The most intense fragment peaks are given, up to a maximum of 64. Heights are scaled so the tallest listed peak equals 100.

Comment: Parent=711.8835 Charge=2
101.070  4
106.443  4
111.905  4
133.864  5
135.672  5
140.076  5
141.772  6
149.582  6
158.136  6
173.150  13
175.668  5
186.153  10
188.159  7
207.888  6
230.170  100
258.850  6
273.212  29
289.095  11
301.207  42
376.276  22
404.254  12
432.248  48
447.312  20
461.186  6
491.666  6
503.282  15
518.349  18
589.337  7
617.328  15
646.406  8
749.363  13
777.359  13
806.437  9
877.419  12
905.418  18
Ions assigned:
376.28 y1 +K[TMT6plex]
447.31 y2 +A
518.35 y3 +A
646.41 y4 +Q
806.44 y5 +C[Carbamidomethyl]
301.21 b1 +[TMT6plex]-A
432.25 b2 +M
503.28 b3 +A
617.33 b4 +N
777.36 b5 +C[Carbamidomethyl]
905.42 b6 +Q
273.21 a1
404.25 a2
749.36 a5
877.42 a6
289.10 C[Carbamidomethyl]Q internal
101.07 Q immonium
230.17 intact tag
Ranking:
#1 [TMT6plex]-AMANC[Carbamidomethyl]QAAK[TMT6plex], almost certain
Modified residues: a TMT 6/10/11-plex tag on the N-terminus, carbamidomethylation on C5 and a TMT 6/10/11-plex tag on K9; Formula: C53[13C]8H105N15[15N]2O17S2; Error: -0.0 ppm; Share of listed intensity explained: 79%; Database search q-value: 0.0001

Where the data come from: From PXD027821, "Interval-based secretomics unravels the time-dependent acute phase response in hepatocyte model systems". This one is from Homo sapiens. Recorded for this sample: material: secretome (cell culture supernatant). The digestion used trypsin. Recorded on Q Exactive.